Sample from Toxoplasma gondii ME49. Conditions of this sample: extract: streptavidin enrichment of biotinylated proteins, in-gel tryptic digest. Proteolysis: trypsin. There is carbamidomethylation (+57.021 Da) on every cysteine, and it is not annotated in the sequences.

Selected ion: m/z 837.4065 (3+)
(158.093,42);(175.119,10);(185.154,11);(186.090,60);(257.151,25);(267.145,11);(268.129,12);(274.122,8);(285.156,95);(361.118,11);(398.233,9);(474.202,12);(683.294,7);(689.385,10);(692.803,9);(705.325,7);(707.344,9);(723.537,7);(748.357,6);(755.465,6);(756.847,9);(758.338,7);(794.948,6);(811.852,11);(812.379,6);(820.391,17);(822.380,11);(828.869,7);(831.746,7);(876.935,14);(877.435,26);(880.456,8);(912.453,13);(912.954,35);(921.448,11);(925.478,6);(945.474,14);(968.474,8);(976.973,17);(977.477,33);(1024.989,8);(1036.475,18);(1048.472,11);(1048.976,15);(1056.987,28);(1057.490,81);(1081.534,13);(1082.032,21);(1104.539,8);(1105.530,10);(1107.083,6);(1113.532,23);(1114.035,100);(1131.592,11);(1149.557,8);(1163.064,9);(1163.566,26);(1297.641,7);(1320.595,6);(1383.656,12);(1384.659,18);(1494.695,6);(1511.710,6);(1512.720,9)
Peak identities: 175.119 y1+ +R; 707.344 y5+; 822.380 y6+ +D; 921.448 y7+ +V; 1036.475 y8+ +D; 1149.557 y9+ +L; 1383.656 y11+ +SF; 1511.710 y12+ +Q; 820.391 y13++ +Q; 876.935 y14++ +L; 912.453 y15++ +A; 976.973 y16++ +E; 1056.987 y17++ +C; 1113.532 y18++ +L; 1163.064 y19++ +V; 186.090 b2+ +NA; 285.156 b3+ +V; 1494.695 y12-NH3+; 880.456 y15-CH4SO++; 1024.989 y17-CH4SO++; 1048.472 y17-NH3++; 1081.534 y18-CH4SO++; 267.145 b3-H2O+; 268.129 b3-NH3+; 158.093 a2+; 274.122 int LC; 361.118 int CEA; 474.202 int LCEA; 877.435 y14++ isotope; 977.477 y16++ isotope; 1048.976 y17-NH3++ isotope; 1082.032 y18-CH4SO++ isotope; 1384.659 y11+ isotope; 1512.720 y12+ isotope
Candidate: NAVLCEALQQSFLDVDEQM[Oxidation]KR (confidence 99%)
Modifications: oxidation on M19
Formula: C105H172N30O37S2
Calculated monoisotopic mass: 2509.1941 Da
Organism: Toxoplasma gondii
Precursor neutral mass: 2509.198 Da